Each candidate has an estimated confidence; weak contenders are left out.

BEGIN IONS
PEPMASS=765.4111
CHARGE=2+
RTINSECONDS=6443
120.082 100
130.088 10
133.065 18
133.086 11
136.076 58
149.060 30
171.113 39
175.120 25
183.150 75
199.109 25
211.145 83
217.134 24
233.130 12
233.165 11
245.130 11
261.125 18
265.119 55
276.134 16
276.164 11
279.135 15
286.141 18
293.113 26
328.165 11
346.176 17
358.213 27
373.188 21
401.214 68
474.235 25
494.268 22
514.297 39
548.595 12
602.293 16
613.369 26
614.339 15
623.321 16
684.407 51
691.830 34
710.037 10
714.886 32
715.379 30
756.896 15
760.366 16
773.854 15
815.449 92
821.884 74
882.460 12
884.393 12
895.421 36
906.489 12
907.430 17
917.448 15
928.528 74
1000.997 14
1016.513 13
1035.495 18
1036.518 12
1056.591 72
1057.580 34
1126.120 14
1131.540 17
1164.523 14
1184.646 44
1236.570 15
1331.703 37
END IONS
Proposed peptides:
#1 TPFQQLMAVLPER | 0.99
Modifications: none | Theoretical neutral mass: 1528.8072 Da | Precursor mass error: +0.3 ppm | Backbone bonds with an ion: 11 of 12 | Species: Saccharomyces cerevisiae
Assigned peaks:
mz,ion
175.120,y1
401.214,y3
514.297,y4
613.369,y5
684.407,y6
815.449,y7
928.528,y8
1056.591,y9
1184.646,y10
1331.703,y11
714.886,y12++
199.109,b2
346.176,b3
474.235,b4
602.293,b5
715.379,b6
917.448,b8
1016.513,b9
328.165,b3-H2O
171.113,a2
756.896,precursor-NH3++
183.150,internal LP-CO
211.145,internal LP
217.134,internal PF-CO
245.130,internal PF
276.134,internal FQ
373.188,internal PFQ
120.082,immonium F

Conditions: Organism(s): Saccharomyces cerevisiae. Conditions of this sample: treatment: anti-FLAG pull-down (bait Xrn1-FLAG); extract: SDS-PAGE in-gel tryptic digest. The peptides come from proteins digested with trypsin. Instrument: Q Exactive, HCD.